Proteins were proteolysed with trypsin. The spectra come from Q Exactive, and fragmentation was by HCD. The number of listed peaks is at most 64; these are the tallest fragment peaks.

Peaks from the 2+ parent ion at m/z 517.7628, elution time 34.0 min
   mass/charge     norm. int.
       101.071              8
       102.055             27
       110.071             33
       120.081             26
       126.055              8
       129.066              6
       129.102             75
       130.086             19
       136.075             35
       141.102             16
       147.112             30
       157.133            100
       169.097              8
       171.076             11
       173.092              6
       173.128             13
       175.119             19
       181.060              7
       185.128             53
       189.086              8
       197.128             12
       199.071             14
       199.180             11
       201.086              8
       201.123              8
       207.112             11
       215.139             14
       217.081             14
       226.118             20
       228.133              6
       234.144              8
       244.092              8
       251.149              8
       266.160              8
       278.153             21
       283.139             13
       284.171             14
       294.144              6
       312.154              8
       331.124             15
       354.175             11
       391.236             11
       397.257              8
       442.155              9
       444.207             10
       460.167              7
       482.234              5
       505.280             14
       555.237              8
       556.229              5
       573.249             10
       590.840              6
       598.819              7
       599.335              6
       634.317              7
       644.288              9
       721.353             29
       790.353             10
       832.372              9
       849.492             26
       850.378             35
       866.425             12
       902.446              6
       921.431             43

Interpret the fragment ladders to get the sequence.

The neutral mass calculated from the precursor m/z 517.7628 and charge 2+ is 1033.511 Da.

y-ion series, C-terminus onward, starting at 19.018 (water plus a proton):
y1 147.112: +128.094 = K
y2 278.153: +131.041 = M
y3 391.236: +113.083 = L/I
y4 505.280: +114.044 = N
y5 634.317: +129.037 = E
y6 721.353: +87.036 = S
y8 921.431: +200.078 = possibly A + E, or C + P
Remainder from the last y ion to MH+: 113.09 = L/I

b ladder, starting at 1.007 for a proton, read from the N-terminus:
b2 185.128: +184.121 = possibly A + L/I
b(n) 644.288: +459.160 = a gap (residues unknown)
Spacing between the final b ion and MH+ minus water: 372.22 = a gap (residues unknown)

Between the cleavages of b 185.128 and y 921.431, by the precursor mass: 71.03 = A
Between the cleavages of b 185.128 and y 721.353, by the precursor mass: 129.04 = E

Calculated mass 1033.511 Da; matched peptide LAESENLMK. Caveat: nothing in these steps tells L from I.

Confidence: 99%
Fragment ions:
102.055 → imm. E
129.102 → y1-H2O
130.086 → y1-NH3
147.112 → y1
157.133 → a2
185.128 → b2
278.153 → y2
331.124 → int(SEN)
391.236 → y3
444.207 → int(SENL)
460.167 → int(ESEN)
505.280 → y4
634.317 → y5
644.288 → b6
721.353 → y6
921.431 → y8